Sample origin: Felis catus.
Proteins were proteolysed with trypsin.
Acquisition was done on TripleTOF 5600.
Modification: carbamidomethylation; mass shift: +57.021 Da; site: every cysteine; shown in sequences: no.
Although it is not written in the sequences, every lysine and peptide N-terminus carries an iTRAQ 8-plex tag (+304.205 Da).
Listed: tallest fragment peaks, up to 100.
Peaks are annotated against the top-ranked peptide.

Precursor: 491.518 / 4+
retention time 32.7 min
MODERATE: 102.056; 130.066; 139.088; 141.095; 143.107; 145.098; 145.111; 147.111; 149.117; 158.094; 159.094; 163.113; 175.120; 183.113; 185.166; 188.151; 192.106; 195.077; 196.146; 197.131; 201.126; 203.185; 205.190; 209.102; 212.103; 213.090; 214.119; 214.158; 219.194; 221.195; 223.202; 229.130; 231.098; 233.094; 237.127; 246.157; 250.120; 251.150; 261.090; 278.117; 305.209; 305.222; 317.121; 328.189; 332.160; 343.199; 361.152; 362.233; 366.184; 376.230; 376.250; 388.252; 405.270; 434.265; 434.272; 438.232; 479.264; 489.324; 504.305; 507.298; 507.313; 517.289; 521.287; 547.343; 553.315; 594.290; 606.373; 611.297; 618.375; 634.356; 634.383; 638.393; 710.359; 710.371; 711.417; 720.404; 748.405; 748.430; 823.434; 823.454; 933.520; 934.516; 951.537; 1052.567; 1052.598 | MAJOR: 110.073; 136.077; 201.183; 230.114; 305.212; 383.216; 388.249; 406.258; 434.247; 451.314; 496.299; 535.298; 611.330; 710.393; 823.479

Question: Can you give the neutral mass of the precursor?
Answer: Taking the proton mass 1.00728 off the m/z and then multiplying by 4 gives 1962.043 Da.

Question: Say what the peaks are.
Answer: 175.120 = y1; 246.157 = y2; 383.216 = y3; 496.299 = y4; 611.330 = y5; 710.393 = y6; 823.479 = y7; 951.537 = y8; 1052.598 = y9; 406.258 = b1; 535.298 = b2; 634.383 = b3; 748.405 = b4; 158.094 = y1-NH3; 229.130 = y2-NH3; 366.184 = y3-NH3; 479.264 = y4-NH3; 594.290 = y5-NH3; 933.520 = y8-H2O; 934.516 = y8-NH3; 517.289 = b2-H2O; 507.313 = a2; 606.373 = a3; 209.102 = int(HA); 212.103 = int(TQ-H2O); 214.119 = int(VN); 230.114 = int(TQ); 251.150 = int(LH); 328.189 = int(LVD); 343.199 = int(TQL); 102.056 = Imm-E; 110.073 = Imm-H; 136.077 = Imm-Y; 305.212 = tag ion

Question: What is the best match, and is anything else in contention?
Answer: TEVNYTQLVDLHAR (very strong)

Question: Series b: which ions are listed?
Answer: b1, b2, b3 and b4.

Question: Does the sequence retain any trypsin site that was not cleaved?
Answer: Missed sites: 0.

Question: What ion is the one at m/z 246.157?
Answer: m/z 246.157 = y2; the last 2 residues (AR), charge 1+.

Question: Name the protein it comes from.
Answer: Glutathione peroxidase (GPX4, A0A5Q5AQR1), residues 34 to 47.